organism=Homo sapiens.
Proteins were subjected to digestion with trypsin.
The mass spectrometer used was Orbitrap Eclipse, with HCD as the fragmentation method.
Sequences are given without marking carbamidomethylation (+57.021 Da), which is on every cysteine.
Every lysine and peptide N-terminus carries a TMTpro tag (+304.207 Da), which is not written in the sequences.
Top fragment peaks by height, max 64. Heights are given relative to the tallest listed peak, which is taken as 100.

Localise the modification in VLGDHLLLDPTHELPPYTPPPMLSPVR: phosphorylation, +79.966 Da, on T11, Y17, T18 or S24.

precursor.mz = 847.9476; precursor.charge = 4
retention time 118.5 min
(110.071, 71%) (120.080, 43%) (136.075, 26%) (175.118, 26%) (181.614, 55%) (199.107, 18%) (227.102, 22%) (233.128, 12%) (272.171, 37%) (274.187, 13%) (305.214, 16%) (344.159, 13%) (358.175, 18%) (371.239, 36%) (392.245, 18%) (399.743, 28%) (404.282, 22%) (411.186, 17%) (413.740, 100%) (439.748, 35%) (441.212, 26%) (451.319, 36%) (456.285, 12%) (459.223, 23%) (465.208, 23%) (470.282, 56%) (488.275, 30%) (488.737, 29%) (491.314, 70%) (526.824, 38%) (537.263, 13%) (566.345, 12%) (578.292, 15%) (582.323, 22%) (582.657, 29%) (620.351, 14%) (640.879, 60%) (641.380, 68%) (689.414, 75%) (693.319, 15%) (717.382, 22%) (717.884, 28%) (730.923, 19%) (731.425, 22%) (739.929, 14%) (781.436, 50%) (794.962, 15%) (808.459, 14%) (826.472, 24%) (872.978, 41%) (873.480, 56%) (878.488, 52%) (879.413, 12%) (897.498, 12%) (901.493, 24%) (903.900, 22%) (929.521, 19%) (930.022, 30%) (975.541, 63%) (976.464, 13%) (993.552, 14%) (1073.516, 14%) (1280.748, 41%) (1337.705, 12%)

Putting the modification on S24 matches y8²⁺ at 488.737, y9²⁺ at 537.263 and y9 at 1073.516; putting it on T18 does not. Supporting ion data: y8²⁺ at 488.737, y9²⁺ at 537.263 and y9 at 1073.516. Fit: S24, not Y17. The ions y8²⁺ at 488.737, b13³⁺ at 582.323 and b13²⁺ at 872.978 fit S24 and not T11. So it is S24: VLGDHLLLDPTHELPPYTPPPMLS[Phospho]PVR.

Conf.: confident
Matched peaks: 110.071: H immonium | 136.075: Y immonium | 175.118: y1 | 199.107: internal PT | 274.187: y2 | 305.214: whole tag | 358.175: internal PPY | 371.239: y3 | 404.282: b1 | 413.740: b5²⁺ | 439.748: y8-H3PO4²⁺ | 459.223: internal PPYT | 465.208: internal PTHE | 470.282: b6²⁺ | 488.275: y9-H3PO4²⁺ | 488.737: y8²⁺ | 526.824: b7²⁺ | 537.263: y9²⁺ | 578.292: internal PTHEL | 582.323: b13³⁺ | 582.657: b13³⁺ 13C | 640.879: b9²⁺ | 641.380: b9²⁺ 13C | 689.414: b4 | 717.382: y13-H3PO4²⁺ | 717.884: y13-H3PO4²⁺ 13C | 730.923: b11-H2O²⁺ | 731.425: b11-H2O²⁺ 13C | 739.929: b11²⁺ | 781.436: y7-H3PO4 | 808.459: b12²⁺ | 826.472: b5 | 872.978: b13²⁺ | 873.480: b13²⁺ 13C | 878.488: y8-H3PO4 | 879.413: y7 | 929.521: b14²⁺ | 930.022: b14²⁺ 13C | 975.541: y9-H3PO4 | 976.464: y8 | 1073.516: y9 | 1280.748: b9